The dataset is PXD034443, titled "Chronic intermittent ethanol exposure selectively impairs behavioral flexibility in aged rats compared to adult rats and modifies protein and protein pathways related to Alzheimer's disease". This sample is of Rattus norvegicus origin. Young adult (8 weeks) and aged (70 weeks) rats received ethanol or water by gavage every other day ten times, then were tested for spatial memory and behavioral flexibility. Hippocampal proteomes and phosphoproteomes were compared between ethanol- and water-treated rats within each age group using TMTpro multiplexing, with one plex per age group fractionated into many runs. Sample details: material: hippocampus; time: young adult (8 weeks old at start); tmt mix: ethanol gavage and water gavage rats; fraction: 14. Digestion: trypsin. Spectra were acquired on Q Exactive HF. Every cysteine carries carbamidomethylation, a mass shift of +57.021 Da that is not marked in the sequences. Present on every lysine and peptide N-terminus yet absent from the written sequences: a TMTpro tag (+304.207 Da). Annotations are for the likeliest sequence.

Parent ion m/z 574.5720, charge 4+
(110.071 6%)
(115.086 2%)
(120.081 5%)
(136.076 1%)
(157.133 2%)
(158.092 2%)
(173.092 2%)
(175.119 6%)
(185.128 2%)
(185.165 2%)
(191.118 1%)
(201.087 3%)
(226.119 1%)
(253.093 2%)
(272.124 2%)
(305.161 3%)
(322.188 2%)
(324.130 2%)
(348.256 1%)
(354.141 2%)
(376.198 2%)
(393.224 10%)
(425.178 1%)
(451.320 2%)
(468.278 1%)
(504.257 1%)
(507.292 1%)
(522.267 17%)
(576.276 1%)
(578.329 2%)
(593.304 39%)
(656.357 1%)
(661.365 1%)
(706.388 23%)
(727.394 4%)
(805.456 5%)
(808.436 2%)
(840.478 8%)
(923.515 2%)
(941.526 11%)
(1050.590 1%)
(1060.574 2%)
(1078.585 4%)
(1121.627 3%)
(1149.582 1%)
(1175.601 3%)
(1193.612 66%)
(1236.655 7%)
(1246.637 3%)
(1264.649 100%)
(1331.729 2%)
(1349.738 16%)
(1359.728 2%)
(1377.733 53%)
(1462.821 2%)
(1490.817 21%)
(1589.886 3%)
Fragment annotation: y1 +R (175.12), y2 +F (322.19), y3 +A (393.22), y4 +E (522.27), y5 +A (593.30), y6 +I (706.39), y7 +V (805.46), b1 +Y (468.28), b3 +TS (656.36), b4 +A (727.39), b5 +L (840.48), b6 +T (941.53), b7 +H (1078.59), b8 +D (1193.61), b9 +A (1264.65), b10 +I (1377.73), b11 +L (1490.82), b12 +V (1589.89), y1-NH3 (158.09), y2-NH3 (305.16), y3-NH3 (376.20), y4-H2O (504.26), y5-NH3 (576.28), b6-H2O (923.52), b7-H2O (1060.57), b8-H2O (1175.60), b9-H2O (1246.64), b10-H2O (1359.73), a7 (1050.59), a9 (1236.66), a10 (1349.74), a11 (1462.82), internal AL-CO (157.13), internal AE-CO (173.09), internal AL (185.13), internal AE (201.09), internal HD (253.09), internal AEA (272.12), internal HDA (324.13), internal THD (354.14), internal THDA (425.18), immonium H (110.07), immonium F (120.08), immonium Y (136.08)
Matches:
1) YTSALTHDAILVIAEAFR (prob. 0.99)
Modifications: only the fixed ones; Calculated monoisotopic mass: 2294.2595 Da; Error: -0.3 ppm; Backbone bonds with an ion: 16 of 17; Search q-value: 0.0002; Protein: Glutamate receptor 3 (Gria3, P19492); Protein positions: 299-316; Protein's organism: Rattus norvegicus; Precursor neutral mass: 2294.259 Da